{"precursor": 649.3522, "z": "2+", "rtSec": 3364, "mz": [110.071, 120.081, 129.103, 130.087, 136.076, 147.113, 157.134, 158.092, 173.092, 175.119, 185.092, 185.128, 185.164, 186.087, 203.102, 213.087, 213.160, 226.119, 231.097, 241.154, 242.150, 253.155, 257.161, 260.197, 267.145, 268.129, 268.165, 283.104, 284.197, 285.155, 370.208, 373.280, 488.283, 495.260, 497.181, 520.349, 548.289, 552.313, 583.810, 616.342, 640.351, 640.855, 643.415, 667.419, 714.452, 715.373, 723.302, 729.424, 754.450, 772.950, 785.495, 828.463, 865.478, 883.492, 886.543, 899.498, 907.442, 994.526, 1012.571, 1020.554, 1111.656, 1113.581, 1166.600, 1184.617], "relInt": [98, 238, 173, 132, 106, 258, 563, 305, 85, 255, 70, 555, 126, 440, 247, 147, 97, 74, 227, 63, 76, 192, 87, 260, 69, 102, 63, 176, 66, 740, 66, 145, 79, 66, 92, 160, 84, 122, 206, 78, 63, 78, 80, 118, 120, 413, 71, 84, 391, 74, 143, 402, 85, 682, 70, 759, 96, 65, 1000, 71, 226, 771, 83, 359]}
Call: IATEESFFILK
Estimated probability: 99%
Other candidates: none in contention
Elemental formula: C62H96N12O18; Matched intensity: 42%; Bonds covered: 9 of 10; Stretches of unproven order: T3-E4
Explained peaks: 1113.581 = y9 | 883.492 = y7 | 157.134 = a2 | 185.128 = b2 | 754.450 = y6 | 1184.617 = y10 | 260.197 = y2 | 147.113 = y1 | 120.081 = immonium F | 583.810 = y10-H2O++ | 129.103 = y1-H2O | 520.349 = y4 | 373.280 = y3 | 130.087 = y1-NH3 | 667.419 = y5 | 865.478 = y7-H2O | 548.289 = y9-H2O++ | 1166.600 = y10-H2O | 640.855 = p-H2O++ M+1 | 495.260 = int(SFFI) | 994.526 = y8-H2O | 268.165 = b3-H2O | 640.351 = p-H2O++

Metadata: Species: Homo sapiens. Which fragmentation method? HCD.